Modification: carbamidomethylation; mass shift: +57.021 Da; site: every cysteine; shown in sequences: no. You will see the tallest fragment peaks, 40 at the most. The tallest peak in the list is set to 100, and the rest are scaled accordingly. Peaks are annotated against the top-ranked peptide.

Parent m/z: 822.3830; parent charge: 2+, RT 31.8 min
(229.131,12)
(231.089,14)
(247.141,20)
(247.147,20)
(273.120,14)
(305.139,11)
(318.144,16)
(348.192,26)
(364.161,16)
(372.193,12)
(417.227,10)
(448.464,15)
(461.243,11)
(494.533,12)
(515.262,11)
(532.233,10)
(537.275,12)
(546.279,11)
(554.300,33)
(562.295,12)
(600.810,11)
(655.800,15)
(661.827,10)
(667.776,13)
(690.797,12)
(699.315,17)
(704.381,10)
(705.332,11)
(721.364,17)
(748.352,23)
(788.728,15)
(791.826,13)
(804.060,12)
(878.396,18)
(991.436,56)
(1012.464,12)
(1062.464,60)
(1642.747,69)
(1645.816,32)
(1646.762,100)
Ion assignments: 991.436 y8, 1062.464 y9, 699.315 y12++, 247.147 b2, 348.192 b3, 273.120 y2-NH3, 372.193 y3-NH3, 690.797 y12-NH3++, 229.131 b2-H2O
Candidates, best first:
1. FVTSFANTEEEVDR, 90%
Calculated mass: 1642.7475 Da | Error: +2.4 ppm | Backbone bonds with an ion: 4 of 13 | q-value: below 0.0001 | Protein's organism: Brucella abortus | Precursor neutral mass: 1642.751 Da | Residues the ladder does not order: F1-V2, S4-F5, N7-R14

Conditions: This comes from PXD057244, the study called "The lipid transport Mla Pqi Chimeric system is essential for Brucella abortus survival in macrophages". The sample analysed here came from Brucella abortus. Digestion of the proteins employed trypsin. Spectra from timsTOF Pro.